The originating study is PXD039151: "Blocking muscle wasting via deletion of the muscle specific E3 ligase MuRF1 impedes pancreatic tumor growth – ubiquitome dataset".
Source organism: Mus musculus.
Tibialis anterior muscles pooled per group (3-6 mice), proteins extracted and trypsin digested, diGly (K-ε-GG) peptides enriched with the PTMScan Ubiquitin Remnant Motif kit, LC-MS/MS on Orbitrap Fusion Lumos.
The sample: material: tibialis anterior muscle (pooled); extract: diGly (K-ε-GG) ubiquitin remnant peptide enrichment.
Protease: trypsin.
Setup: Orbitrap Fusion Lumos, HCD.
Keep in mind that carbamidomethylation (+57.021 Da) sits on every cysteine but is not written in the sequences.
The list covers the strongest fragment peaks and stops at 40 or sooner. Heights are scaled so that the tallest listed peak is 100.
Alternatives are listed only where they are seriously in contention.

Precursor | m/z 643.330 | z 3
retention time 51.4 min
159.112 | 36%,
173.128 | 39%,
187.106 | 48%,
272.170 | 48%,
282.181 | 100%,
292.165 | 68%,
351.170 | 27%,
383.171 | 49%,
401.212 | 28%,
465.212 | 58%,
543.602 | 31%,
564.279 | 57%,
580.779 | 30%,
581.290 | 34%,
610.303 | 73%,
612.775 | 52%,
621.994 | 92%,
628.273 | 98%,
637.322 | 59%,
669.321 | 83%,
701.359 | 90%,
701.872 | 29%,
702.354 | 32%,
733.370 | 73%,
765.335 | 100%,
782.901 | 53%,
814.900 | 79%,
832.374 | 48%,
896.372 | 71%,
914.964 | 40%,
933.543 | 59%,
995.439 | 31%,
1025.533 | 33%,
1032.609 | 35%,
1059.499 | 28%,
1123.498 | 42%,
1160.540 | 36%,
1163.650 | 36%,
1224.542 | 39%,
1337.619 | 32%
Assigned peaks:
y4 465.212
y5 628.273
y6 765.335
y6(2+) 383.171
y7 896.372
y8 995.439
y10 1123.498
y11 1224.542
y11(2+) 612.775
y12 1337.619
y12(2+) 669.321
y13(2+) 733.370
y14(2+) 814.900
y14(3+) 543.602
y16(2+) 914.964
y16(3+) 610.303
b2 187.106
b9 933.543
b10 1032.609
b11 1163.650
y4-64 401.212
y5-64 564.279
y6-64(2+) 351.170
y7-64 832.374
y10-64 1059.499
y11-64(2+) 580.779
y14-64(2+) 782.901
b3-18 282.181
a2 159.112
precursor-64(3+) 621.994
precursor-18(3+) 637.322
int. YK 292.165
ID: VSIYKLTGAVMHYGNM[Oxidation]K
Reliability: 99%
Could also be: none close
Theoretical neutral mass: 1926.9696 Da; Bonds covered: 12 of 16; Order not shown by the fragments: G8-A9, G14-K17